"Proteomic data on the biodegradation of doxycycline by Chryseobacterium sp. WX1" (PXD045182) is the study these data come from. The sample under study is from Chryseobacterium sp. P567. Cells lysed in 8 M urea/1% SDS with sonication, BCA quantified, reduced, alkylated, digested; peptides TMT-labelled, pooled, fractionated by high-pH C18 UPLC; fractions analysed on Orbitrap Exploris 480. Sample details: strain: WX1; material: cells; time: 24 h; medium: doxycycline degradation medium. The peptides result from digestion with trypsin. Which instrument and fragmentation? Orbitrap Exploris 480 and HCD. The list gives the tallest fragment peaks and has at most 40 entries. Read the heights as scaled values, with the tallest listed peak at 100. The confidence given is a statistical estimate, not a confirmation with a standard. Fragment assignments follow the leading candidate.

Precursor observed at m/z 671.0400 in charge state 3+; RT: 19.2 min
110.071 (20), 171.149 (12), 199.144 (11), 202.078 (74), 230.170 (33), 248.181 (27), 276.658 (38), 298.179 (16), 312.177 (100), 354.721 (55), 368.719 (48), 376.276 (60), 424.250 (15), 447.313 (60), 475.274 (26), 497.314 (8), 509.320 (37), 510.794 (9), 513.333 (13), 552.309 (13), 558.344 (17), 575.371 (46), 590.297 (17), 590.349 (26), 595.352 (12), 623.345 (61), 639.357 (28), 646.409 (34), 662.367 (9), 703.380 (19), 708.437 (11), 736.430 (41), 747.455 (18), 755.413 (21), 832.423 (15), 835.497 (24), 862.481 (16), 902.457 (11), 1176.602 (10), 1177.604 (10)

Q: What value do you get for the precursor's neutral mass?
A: That works out to 2010.098 Da: (m/z − 1.00728) × 3.

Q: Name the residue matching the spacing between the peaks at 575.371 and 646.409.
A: Taking the difference yields 71.038, in agreement with alanine (A), residue mass 71.037.

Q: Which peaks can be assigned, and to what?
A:
110.071: imm H
230.170: tag ion
276.658: b4++
312.177: b5++
368.719: b6++
376.276: y1+
424.250: b2+
447.313: y2+
475.274: b9++
510.794: b10++
552.309: b4+
558.344: y3-NH3+
575.371: y3+
595.352: a5+
623.345: b5+
646.409: y4+
708.437: a6+
736.430: b6+
747.455: y5+
835.497: b7+
862.481: y6+
1176.602: y10+
1177.604: y10+ isotope

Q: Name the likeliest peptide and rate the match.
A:
- (+229.16)-GHAGAIVGGAEDTAQAK(+229.16): confident, 99%

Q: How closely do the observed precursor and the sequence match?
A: The error is +4.1 ppm relative to the theoretical m/z of 671.0373.

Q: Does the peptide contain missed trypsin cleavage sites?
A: Count: 0.